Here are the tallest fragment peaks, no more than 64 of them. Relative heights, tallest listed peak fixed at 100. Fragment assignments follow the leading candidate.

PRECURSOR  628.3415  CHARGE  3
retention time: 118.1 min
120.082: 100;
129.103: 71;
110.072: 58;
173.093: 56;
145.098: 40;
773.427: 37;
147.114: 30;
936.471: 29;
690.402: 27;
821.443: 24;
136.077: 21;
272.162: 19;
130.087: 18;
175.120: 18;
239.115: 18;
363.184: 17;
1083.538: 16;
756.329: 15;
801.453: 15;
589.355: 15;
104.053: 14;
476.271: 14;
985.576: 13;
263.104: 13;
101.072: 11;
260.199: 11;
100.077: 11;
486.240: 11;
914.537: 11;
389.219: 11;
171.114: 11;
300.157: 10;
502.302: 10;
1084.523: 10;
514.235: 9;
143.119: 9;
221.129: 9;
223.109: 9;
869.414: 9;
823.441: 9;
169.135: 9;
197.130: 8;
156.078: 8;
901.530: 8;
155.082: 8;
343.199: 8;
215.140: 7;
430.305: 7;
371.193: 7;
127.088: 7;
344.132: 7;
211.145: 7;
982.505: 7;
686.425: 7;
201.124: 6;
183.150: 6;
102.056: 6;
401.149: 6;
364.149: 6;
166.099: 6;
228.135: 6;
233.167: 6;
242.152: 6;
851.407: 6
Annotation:
147.114 → y1 +K
260.199 → y2 +I
430.305 → y4 +GL
773.427 → y7 +PMD
901.530 → y8 +K
239.115 → b2 +HT
756.329 → b7
869.414 → b8 +I
982.505 → b9 +L
129.103 → y1-H2O
130.087 → y1-NH3
851.407 → b8-H2O
344.132 → internal-PMD
401.149 → internal-PMDG
514.235 → internal-PMDGL
104.053 → M immonium
110.072 → H immonium
120.082 → F immonium
Putative IDs:
1) HTGPTFDILKPMDGLIK: secure
PTMs: none
Explained intensity: 42%
Bonds covered: 8 of 16

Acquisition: The origin of the sample is Candida albicans. Recorded for this sample: material: isolated mitochondria; extract: FASP trypsin digest. The enzyme used for digestion was trypsin. Peptides were fragmented with HCD and the spectra were recorded on LTQ Orbitrap Elite.